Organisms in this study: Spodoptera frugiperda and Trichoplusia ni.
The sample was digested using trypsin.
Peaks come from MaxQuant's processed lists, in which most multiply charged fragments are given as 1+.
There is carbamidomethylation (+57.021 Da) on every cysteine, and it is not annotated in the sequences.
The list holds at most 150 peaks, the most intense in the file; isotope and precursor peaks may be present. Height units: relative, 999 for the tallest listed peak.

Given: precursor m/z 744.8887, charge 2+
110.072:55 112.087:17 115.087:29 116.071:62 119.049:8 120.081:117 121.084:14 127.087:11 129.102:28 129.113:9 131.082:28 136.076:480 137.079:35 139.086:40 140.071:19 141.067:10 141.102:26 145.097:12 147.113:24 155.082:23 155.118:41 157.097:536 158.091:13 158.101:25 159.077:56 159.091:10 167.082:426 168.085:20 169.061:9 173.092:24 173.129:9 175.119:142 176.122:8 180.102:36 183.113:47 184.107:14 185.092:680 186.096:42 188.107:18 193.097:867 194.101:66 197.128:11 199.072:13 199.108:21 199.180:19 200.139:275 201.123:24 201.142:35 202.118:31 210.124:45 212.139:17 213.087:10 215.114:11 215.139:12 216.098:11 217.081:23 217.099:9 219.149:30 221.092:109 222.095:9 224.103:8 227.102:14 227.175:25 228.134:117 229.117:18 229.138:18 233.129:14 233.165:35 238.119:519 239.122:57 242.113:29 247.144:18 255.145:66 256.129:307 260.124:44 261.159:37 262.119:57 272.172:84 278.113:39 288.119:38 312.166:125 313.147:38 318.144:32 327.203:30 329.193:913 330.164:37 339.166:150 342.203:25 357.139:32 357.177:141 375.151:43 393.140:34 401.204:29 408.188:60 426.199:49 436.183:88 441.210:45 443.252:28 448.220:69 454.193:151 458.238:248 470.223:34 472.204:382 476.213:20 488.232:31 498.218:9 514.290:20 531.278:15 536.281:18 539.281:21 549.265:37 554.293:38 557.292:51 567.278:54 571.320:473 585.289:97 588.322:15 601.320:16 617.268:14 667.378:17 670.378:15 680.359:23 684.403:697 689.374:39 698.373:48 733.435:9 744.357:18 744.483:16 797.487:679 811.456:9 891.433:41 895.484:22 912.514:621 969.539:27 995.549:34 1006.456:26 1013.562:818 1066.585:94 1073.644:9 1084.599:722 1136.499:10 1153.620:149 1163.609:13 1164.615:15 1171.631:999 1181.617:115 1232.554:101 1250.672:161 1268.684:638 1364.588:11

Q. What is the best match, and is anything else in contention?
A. GYPSATDIILEGPR, probability 99%

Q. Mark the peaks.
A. 112.087 immonium R-NH3, 127.087 internal-GP-CO, 129.113 immonium R, 131.082 internal-SA-CO, 136.076 immonium Y, 137.079 immonium Y 13C, 141.067 internal-SA-H2O, 145.097 internal-AT-CO, 155.082 internal-GP, 157.097 internal-PS-CO, 158.091 y1-NH3, 158.101 internal-PS-CO 13C, 159.077 internal-SA, 167.082 internal-PS-H2O, 168.085 internal-PS-H2O 13C, 173.092 internal-AT, 175.119 y1, 176.122 y1 13C, 185.092 internal-PS, 186.096 internal-PS 13C, 193.097 a2, 194.101 a2 13C, 199.072 internal-TD-H2O, 199.180 internal-II-CO, 201.123 internal-DI-CO, 217.081 internal-TD, 221.092 b2, 222.095 b2 13C, 227.175 internal-II, 229.117 internal-DI, 238.119 internal-PSA-H2O, 239.122 internal-PSA-H2O 13C, 242.113 internal-SAT-H2O, 255.145 y2-NH3, 256.129 internal-PSA, 260.124 internal-SAT, 272.172 y2, 288.119 internal-ATD, 312.166 y3-NH3, 318.144 b3, 329.193 y3, 330.164 internal-TDI, 342.203 internal-DII, 357.177 internal-PSAT, 375.151 internal-SATD, 401.204 internal-ATDI, 441.210 y4-NH3, 443.252 internal-TDII, 448.220 a5, 458.238 y4, 472.204 internal-PSATD, 476.213 b5, 554.293 y5-NH3, 571.320 y5, 585.289 internal-PSATDI, 667.378 y6-NH3, 684.403 y6, 797.487 y7, 895.484 y8-NH3, 912.514 y8, 995.549 y9-H2O, 1013.562 y9, 1066.585 y10-H2O, 1084.599 y10, 1153.620 y11-H2O, 1171.631 y11, 1250.672 y12-H2O, 1268.684 y12

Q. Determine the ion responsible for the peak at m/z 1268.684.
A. Ion y12 is the peak at m/z 1268.684: the last 12 residues (PSATDIILEGPR), charge 1+.

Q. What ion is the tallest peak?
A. m/z 1171.631 is assigned as y11, that is, the last 11 residues (SATDIILEGPR), charge 1+.

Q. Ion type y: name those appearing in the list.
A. y1, y2, y3, y4, y5, y6, y7, y8, y9, y10, y11 and y12.

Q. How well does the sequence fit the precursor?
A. Referenced to the computed m/z of 744.8883, the error is +0.6 ppm.